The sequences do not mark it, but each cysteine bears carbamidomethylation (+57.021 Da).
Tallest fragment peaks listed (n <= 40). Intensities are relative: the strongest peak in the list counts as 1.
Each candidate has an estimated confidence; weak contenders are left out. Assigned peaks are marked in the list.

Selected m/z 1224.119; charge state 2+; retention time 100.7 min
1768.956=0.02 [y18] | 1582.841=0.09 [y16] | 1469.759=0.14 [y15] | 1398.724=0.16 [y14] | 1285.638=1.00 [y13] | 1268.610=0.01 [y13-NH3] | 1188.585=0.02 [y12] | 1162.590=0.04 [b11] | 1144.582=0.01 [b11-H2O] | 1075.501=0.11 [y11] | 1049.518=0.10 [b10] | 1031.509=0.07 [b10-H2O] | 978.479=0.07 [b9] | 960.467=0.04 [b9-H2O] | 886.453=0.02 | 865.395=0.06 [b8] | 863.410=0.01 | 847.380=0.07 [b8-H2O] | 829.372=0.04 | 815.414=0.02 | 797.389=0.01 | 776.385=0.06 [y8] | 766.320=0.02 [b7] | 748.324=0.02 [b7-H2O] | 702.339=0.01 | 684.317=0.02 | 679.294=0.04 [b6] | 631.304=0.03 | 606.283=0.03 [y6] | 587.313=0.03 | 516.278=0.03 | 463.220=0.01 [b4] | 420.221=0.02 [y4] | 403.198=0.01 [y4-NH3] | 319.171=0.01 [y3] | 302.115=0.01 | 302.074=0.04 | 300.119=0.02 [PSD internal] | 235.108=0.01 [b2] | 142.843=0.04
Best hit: AYLDSESVIAIPLPSDAVGETGSR 99%
Chemical formula: C106H171N27O39; Calculated mass: 2446.2227 Da; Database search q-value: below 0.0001; Observed mass: 2446.223 Da; Residues whose order the peaks leave open: A1-Y2, L3-D4, S5-E6, P14-D16, A17-V18, G19-E20, G22-R24

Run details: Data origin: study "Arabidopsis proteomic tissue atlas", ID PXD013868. The biological source of the sample is Arabidopsis thaliana. Recorded for this sample: strain: Columbia-0; genotype: wild type. Peptides were produced with trypsin as the protease. The instrument was Q Exactive HF, and the fragmentation method was HCD.